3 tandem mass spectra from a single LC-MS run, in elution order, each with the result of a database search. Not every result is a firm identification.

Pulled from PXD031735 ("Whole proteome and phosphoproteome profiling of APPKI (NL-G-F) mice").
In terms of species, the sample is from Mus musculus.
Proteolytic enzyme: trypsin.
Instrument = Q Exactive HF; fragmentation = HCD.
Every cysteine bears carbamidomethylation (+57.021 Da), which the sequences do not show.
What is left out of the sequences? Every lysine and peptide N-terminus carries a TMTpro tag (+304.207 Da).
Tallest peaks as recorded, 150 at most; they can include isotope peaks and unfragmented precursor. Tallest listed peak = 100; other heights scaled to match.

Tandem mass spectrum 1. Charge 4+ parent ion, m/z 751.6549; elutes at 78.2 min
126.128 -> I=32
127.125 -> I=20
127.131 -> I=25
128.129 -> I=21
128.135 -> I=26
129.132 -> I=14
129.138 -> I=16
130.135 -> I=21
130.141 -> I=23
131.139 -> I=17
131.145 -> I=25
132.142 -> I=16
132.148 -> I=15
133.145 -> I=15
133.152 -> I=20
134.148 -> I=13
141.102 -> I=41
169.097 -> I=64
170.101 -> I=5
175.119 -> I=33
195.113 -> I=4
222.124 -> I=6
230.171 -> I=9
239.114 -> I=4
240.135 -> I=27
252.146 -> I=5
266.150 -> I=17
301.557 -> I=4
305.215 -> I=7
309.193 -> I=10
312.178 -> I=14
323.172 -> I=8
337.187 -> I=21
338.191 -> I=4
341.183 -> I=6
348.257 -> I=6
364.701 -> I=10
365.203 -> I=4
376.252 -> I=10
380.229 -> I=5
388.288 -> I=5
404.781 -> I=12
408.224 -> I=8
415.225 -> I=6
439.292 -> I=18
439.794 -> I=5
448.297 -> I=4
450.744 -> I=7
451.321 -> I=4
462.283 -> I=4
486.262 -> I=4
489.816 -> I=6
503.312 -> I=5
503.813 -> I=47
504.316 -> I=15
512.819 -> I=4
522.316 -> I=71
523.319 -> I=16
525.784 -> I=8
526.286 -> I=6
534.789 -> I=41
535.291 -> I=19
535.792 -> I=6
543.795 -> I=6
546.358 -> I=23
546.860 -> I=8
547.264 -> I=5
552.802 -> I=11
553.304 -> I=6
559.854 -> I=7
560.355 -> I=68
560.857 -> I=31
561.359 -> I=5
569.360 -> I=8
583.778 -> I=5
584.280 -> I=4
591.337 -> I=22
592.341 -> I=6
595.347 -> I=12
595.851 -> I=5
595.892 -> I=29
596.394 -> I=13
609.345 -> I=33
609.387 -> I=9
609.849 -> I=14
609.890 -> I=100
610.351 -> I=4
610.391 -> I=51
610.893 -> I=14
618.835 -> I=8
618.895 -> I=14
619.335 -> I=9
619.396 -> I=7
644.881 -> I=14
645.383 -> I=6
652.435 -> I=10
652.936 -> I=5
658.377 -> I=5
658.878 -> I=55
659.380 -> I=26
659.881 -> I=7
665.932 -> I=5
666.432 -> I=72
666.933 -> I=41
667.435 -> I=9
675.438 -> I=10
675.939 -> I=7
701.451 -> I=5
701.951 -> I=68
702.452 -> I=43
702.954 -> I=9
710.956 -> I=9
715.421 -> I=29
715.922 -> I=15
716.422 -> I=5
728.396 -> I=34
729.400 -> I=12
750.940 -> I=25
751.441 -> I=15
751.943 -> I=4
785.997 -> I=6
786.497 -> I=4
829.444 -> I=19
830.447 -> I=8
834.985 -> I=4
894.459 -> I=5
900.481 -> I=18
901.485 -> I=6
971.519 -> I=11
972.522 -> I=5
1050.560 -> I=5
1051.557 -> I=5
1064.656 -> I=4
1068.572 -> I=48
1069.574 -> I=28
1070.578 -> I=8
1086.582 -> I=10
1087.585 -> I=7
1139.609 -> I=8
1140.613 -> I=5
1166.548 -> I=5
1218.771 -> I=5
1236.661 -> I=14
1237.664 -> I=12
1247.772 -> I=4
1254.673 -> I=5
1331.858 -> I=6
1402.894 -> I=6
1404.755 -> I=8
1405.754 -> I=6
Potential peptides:
1. AKS[Phospho]ELVLAPAPAPAATHS[Phospho]PLHR picked at isotope +1, 99%
Matched intensity: 84%
Assignments: reporter at 126.128 | reporter at 127.125 | reporter at 127.131 | reporter at 128.129 | reporter at 128.135 | reporter at 129.132 | reporter at 129.138 | reporter at 130.135 | reporter at 130.141 | reporter at 131.139 | reporter at 131.145 | reporter at 132.142 | reporter at 132.148 | reporter at 133.145 | reporter at 133.152 | reporter at 134.148 | internal-AP-CO at 141.102 | internal-AP at 169.097 | internal-AP 13C at 170.101 | y1 at 175.119 | internal-TH at 239.114 | internal-APA at 240.135 | internal-PAP at 266.150 | tag ion at 305.215 | y2 at 312.178 | internal-APAP at 337.187 | internal-APAP 13C at 338.191 | internal-PAAT at 341.183 | a1 at 348.257 | y6-H3PO4++ at 364.701 | y6-H3PO4++ 13C at 365.203 | b1 at 376.252 | b2++ at 404.781 | internal-PAPAA at 408.224 | y7-H3PO4++ at 415.225 | b3-H3PO4++ at 439.292 | b3-H3PO4++ 13C at 439.794 | y8-H3PO4++ at 450.744 | y9-H3PO4++ at 486.262 | b4-H3PO4++ at 503.813 | b4-H3PO4++ 13C at 504.316 | y4 at 522.316 | y4 13C at 523.319 | y10-H3PO4++ at 534.789 | y10-H3PO4++ 13C at 535.291 | y10-H3PO4++ 13C2 at 535.792 | b4-H2O++ at 543.795 | b4++ at 552.802 | b4++ 13C at 553.304 | b5-H3PO4++ at 560.355 | b5-H3PO4++ 13C at 560.857 | b5-H3PO4++ 13C2 at 561.359 | y10++ at 583.778 | y10++ 13C at 584.280 | y5-H3PO4 at 591.337 | y5-H3PO4 13C at 592.341 | b5++ at 609.345 | b5++ 13C at 609.849 | b6-H3PO4++ at 609.890 | b5++ 13C2 at 610.351 | b6-H3PO4++ 13C at 610.391 | b6-H3PO4++ 13C2 at 610.893 | y12-H3PO4++ at 618.835 | y12-H3PO4++ 13C at 619.335 | b6++ at 658.878 | b6++ 13C at 659.380 | b6++ 13C2 at 659.881 | b7-H3PO4++ at 666.432 | b7-H3PO4++ 13C at 666.933 | b7-H3PO4++ 13C2 at 667.435 | b8-H3PO4++ at 701.951 | b8-H3PO4++ 13C at 702.452 | b8-H3PO4++ 13C2 at 702.954 | b7++ at 715.421 | b7++ 13C at 715.922 | b7++ 13C2 at 716.422 | y6-H3PO4 at 728.396 | y6-H3PO4 13C at 729.400 | b10-H3PO4++ at 785.997 | b10-H3PO4++ 13C at 786.497 | y7-H3PO4 at 829.444 | y7-H3PO4 13C at 830.447 | b10++ at 834.985 | y8-H3PO4 at 900.481 | y8-H3PO4 13C at 901.485 | y9-H3PO4 at 971.519 | y9-H3PO4 13C at 972.522 | y10-H3PO4 at 1068.572 | y10-H3PO4 13C at 1069.574 | y10-H3PO4 13C2 at 1070.578 | b4-H2O at 1086.582 | b4-H2O 13C at 1087.585 | y11-H3PO4 at 1139.609 | y11-H3PO4 13C at 1140.613 | y10 at 1166.548 | b6-H3PO4 at 1218.771 | y12-H3PO4 at 1236.661 | y12-H3PO4 13C at 1237.664 | b7-H3PO4 at 1331.858 | b8-H3PO4 at 1402.894 | y14-H3PO4 at 1404.755 | y14-H3PO4 13C at 1405.754

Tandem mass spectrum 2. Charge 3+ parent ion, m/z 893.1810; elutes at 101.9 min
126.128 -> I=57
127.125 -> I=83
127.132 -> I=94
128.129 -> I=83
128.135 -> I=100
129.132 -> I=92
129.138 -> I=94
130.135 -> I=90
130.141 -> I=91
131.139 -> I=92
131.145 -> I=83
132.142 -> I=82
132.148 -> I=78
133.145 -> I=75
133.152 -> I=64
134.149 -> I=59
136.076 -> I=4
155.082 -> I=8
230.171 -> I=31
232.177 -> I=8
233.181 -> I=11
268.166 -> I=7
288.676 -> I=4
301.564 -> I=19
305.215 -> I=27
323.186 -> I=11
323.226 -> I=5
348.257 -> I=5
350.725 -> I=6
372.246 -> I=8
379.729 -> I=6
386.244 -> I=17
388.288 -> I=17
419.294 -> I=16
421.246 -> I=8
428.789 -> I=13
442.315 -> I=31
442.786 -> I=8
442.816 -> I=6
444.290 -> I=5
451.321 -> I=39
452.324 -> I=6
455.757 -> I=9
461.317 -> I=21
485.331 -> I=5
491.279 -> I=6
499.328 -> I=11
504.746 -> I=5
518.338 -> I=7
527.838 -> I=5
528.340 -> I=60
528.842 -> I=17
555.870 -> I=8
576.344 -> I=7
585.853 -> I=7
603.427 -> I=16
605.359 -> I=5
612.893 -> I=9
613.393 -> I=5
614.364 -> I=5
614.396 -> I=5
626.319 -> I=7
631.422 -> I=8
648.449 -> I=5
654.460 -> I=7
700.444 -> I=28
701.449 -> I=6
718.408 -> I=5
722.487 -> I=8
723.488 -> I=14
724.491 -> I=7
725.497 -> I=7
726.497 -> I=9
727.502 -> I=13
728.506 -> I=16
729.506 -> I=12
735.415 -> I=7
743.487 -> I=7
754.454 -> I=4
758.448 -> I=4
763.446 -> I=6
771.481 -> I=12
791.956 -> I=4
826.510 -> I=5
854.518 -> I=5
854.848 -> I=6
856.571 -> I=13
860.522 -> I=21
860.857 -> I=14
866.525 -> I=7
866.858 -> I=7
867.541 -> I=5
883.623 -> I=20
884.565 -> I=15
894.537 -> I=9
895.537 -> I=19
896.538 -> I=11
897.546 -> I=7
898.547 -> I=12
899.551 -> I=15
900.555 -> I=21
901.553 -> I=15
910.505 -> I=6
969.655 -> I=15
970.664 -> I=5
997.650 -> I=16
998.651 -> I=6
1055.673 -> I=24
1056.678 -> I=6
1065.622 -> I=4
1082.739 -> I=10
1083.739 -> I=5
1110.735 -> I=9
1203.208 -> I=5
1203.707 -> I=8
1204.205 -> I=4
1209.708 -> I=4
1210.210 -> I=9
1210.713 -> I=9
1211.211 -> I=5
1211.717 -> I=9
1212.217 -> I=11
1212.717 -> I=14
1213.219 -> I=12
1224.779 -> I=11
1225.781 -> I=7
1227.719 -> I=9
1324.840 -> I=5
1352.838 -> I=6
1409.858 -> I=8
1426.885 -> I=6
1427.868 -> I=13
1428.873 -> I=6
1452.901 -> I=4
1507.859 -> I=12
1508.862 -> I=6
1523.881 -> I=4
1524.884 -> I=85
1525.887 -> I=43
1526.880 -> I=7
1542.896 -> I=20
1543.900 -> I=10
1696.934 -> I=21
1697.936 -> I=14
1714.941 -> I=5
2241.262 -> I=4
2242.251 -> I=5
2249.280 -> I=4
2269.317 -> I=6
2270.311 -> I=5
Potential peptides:
1. RGIS[Phospho]ALLLNQGN[Deamidated]GDKK, 90%
Precursor error: +2.5 ppm
Matched intensity: 73%
Assignments: reporter at 126.128 | reporter at 127.125 | reporter at 127.132 | reporter at 128.129 | reporter at 128.135 | reporter at 129.132 | reporter at 129.138 | reporter at 130.135 | reporter at 130.141 | reporter at 131.139 | reporter at 131.145 | reporter at 132.142 | reporter at 132.148 | reporter at 133.145 | reporter at 133.152 | reporter at 134.149 | tag ion at 305.215 | b4-H3PO4++ at 350.725 | b5-H3PO4++ at 386.244 | y2++ at 442.315 | b6-H3PO4++ at 442.786 | y2++ 13C at 442.816 | y1 at 451.321 | y1 13C at 452.324 | b1 at 461.317 | b7-H3PO4++ at 499.328 | b2 at 518.338 | y4++ at 528.340 | y4++ 13C at 528.842 | b8-H3PO4++ at 555.870 | y5++ at 585.853 | a3 at 603.427 | y6-H2O++ at 605.359 | b9-H3PO4++ at 612.893 | b9-H3PO4++ 13C at 613.393 | y6++ at 614.364 | b3 at 631.422 | b4-H3PO4 at 700.444 | b4-H3PO4 13C at 701.449 | y8++ at 735.415 | b5-H3PO4 at 771.481 | y9++ at 791.956 | p-H3PO4+++ at 860.522 | p-H3PO4+++ 13C at 860.857 | y2 at 883.623 | b6-H3PO4 at 884.565 | b7-H3PO4 at 997.650 | b7-H3PO4 13C at 998.651 | y4 at 1055.673 | y4 13C at 1056.678 | b8-H3PO4 at 1110.735 | y6-H2O at 1209.708 | b9-H3PO4 at 1224.779 | b9-H3PO4 13C at 1225.781 | y6 at 1227.719 | b10-H3PO4 at 1352.838 | b11-H3PO4 at 1409.858 | b12-H3PO4 at 1524.884 | b12-H3PO4 13C at 1525.887 | b12-H3PO4 13C2 at 1526.880 | b14-H3PO4 at 1696.934 | b14-H3PO4 13C at 1697.936

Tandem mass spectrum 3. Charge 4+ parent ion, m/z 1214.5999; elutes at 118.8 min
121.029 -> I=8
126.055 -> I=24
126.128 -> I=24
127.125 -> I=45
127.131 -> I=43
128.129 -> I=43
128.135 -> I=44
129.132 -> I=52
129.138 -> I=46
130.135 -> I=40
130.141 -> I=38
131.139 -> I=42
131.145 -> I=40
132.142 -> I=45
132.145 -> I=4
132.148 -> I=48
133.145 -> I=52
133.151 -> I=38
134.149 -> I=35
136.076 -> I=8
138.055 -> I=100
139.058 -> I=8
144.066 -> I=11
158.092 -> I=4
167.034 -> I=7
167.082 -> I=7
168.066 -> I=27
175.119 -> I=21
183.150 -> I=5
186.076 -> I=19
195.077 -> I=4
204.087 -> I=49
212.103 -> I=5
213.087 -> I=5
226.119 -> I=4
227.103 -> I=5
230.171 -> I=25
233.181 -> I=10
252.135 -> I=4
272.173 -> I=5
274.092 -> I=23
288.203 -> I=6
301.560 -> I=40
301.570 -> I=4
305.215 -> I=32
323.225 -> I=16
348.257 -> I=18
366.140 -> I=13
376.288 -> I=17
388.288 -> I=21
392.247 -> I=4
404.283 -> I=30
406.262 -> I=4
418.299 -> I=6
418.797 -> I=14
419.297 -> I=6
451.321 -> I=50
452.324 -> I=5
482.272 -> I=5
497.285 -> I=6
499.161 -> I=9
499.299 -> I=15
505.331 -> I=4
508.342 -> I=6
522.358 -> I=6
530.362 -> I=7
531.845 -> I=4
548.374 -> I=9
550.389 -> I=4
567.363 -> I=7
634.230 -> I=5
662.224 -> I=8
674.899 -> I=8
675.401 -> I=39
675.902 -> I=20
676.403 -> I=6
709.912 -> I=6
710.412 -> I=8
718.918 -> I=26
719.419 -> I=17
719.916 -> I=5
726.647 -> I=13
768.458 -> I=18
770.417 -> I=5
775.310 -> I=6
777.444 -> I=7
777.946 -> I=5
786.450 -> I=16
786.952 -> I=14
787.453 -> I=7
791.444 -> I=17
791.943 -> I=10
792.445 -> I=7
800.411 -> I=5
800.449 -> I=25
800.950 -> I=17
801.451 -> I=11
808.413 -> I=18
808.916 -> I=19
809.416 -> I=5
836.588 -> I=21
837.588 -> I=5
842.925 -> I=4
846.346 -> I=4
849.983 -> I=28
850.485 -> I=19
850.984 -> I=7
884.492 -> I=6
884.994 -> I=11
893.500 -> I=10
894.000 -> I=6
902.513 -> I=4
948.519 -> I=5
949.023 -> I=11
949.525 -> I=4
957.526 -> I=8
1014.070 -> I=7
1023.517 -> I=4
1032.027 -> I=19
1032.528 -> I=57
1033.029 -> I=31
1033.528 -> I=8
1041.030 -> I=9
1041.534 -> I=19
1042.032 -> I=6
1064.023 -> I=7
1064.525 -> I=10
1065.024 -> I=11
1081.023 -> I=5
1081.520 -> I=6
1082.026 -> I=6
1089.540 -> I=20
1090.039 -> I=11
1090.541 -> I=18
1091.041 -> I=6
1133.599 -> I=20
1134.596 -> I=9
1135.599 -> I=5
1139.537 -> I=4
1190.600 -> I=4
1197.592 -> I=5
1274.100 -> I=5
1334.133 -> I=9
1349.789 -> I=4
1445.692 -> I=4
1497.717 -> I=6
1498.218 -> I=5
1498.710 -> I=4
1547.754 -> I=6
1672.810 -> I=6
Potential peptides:
1. VKPEATDSYVSQLTAEADDHLQS[Phospho]PNRDSLYTSM[Oxidation]PNLR picked at isotope +2, 70%
2. VKPEATDSYVSQLTAEADDHLQSPNRDSLY[Phospho]TSM[Oxidation]PNLR picked at isotope +2, 5%
Assignments for the leading candidate: reporter at 126.128 | reporter at 127.125 | reporter at 127.131 | reporter at 128.129 | reporter at 128.135 | reporter at 129.132 | reporter at 129.138 | reporter at 130.135 | reporter at 130.141 | reporter at 131.139 | reporter at 131.145 | reporter at 132.142 | reporter at 132.145 | reporter at 132.148 | reporter at 133.145 | reporter at 133.151 | reporter at 134.149 | imm(Y) at 136.076 | y1-NH3 at 158.092 | y1 at 175.119 | y2 at 288.203 | tag ion at 305.215 | a1 at 376.288 | b1 at 404.283 | b2++ at 418.797 | b2++ 13C at 419.297 | y4-NH3 at 482.272 | y4 at 499.299 | b4++ at 531.845 | b5++ at 567.363 | b7++ at 675.401 | b7++ 13C at 675.902 | b7++ 13C2 at 676.403 | b8-H2O++ at 709.912 | b8-H2O++ 13C at 710.412 | b8++ at 718.918 | b8++ 13C at 719.419 | b8++ 13C2 at 719.916 | y7-CH4SO at 770.417 | b9-H2O++ at 791.444 | b9-H2O++ 13C at 791.943 | b9-H2O++ 13C2 at 792.445 | b9++ at 800.449 | b9++ 13C at 800.950 | b9++ 13C2 at 801.451 | b2 at 836.588 | b2 13C at 837.588 | b10++ at 849.983 | b10++ 13C at 850.485 | b10++ 13C2 at 850.984 | b11-H2O++ at 884.492 | b11-NH3++ at 884.994 | b11++ at 893.500 | b11++ 13C at 894.000 | b12-H2O++ at 948.519 | b12-NH3++ at 949.023 | b12-NH3++ 13C at 949.525 | b12++ at 957.526 | b13++ at 1014.070 | y18-H3PO4++ at 1064.023 | y18-H3PO4++ 13C at 1064.525 | y18-H3PO4++ 13C2 at 1065.024 | y10-CH4SO at 1133.599 | y10-CH4SO 13C at 1134.596 | y10-CH4SO 13C2 at 1135.599 | y10 at 1197.592 | b7 at 1349.789